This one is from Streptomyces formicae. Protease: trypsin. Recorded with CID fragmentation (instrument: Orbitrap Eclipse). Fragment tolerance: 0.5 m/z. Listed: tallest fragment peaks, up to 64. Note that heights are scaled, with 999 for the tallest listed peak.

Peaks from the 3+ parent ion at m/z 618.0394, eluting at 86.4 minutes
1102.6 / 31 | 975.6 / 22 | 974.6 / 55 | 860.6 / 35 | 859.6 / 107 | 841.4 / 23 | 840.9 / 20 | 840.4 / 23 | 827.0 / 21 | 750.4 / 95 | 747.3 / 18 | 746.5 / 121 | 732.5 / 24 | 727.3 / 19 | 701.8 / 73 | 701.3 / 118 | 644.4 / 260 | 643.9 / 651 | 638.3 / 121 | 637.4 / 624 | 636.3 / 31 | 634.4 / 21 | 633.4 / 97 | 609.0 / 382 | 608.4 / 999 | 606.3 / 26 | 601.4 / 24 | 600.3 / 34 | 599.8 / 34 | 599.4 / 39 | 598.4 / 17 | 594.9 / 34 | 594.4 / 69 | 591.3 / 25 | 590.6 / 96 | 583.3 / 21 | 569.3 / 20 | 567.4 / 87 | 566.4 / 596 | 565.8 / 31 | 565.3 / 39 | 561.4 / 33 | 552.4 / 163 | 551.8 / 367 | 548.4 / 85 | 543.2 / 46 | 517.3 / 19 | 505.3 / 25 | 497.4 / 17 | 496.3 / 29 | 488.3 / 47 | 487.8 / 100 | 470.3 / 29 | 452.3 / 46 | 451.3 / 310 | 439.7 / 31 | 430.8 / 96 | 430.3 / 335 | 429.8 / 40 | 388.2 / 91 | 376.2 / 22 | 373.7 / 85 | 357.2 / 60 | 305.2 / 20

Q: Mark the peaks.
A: [(376.2, "b1+"), (430.3, "b6++"), (451.3, "y1+"), (452.3, "y1+ M+1"), (487.8, "b7++"), (548.4, "y2-H2O+"), (551.8, "b8++"), (566.4, "y2+"), (567.4, "y2+ M+1"), (599.4, "b9-H2O++"), (608.4, "b9++"), (633.4, "b4+"), (634.4, "b4+ M+1"), (637.4, "y3+"), (638.3, "y3+ M+1"), (643.9, "b10++"), (701.3, "b11++"), (732.5, "y4-H2O+"), (746.5, "b5+"), (747.3, "b5+ M+1"), (750.4, "y4+"), (859.6, "b6+"), (974.6, "b7+"), (975.6, "b7+ M+1"), (1102.6, "b8+")]

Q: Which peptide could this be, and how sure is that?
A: [TMTpro]-ASAVLLDQLADK[TMTpro] - very high, 99%